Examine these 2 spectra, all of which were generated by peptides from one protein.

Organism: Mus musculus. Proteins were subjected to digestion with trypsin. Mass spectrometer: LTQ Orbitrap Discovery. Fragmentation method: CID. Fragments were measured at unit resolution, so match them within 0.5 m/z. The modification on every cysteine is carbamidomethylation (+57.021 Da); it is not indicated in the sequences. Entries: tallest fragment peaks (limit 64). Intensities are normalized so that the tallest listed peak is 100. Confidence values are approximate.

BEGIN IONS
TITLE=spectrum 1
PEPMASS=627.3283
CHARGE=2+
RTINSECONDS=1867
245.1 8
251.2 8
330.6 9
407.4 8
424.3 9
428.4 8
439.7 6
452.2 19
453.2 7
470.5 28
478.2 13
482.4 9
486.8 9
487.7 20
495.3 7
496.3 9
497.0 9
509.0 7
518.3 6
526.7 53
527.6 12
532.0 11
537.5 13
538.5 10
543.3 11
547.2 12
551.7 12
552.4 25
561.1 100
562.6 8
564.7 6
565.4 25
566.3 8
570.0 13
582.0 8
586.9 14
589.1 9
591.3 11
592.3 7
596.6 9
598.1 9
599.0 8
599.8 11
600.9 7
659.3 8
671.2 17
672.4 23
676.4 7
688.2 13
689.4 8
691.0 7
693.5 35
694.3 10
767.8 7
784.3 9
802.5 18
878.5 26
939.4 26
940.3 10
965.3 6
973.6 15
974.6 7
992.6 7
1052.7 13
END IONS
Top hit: SNIHLQGKLED, confident
Identified fragments: 245.1 y2-H2O, 424.3 a4, 452.2 b4, 453.2 b4 M+1, 470.5 y8^2, 526.7 y9^2, 543.3 y5-H2O, 547.2 b5-H2O, 561.1 y5 or b10^2, 565.4 b5, 566.3 b5 M+1, 672.4 y6-NH3, 676.4 b6-NH3, 693.5 b6, 694.3 b6 M+1, 802.5 y7, 878.5 b8, 939.4 y8, 940.3 y8 M+1, 973.6 b9-H2O, 1052.7 y9

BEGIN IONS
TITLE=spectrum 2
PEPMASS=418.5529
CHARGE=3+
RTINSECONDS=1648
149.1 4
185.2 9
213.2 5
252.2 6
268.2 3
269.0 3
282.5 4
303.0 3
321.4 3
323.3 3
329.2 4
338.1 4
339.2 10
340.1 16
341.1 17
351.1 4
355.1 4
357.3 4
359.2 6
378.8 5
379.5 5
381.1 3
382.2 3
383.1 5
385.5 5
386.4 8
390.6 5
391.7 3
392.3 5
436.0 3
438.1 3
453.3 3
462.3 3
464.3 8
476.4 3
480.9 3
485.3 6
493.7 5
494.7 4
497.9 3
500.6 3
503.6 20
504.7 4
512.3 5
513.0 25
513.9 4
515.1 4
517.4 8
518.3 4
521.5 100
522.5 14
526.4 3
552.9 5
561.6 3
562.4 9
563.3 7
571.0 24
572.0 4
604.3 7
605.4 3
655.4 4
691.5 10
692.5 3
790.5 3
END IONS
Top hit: LVNHVSSMRPN, confident
Identified fragments: 185.2 a2, 464.3 b4 or y8^2, 513.0 b9^2, 517.4 y4, 521.5 y9^2, 571.0 y10^2, 604.3 y5, 605.4 y5 M+1, 691.5 y6, 692.5 y6 M+1

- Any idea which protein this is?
  Ryanodine receptor 2 (Ryr2, E9Q401).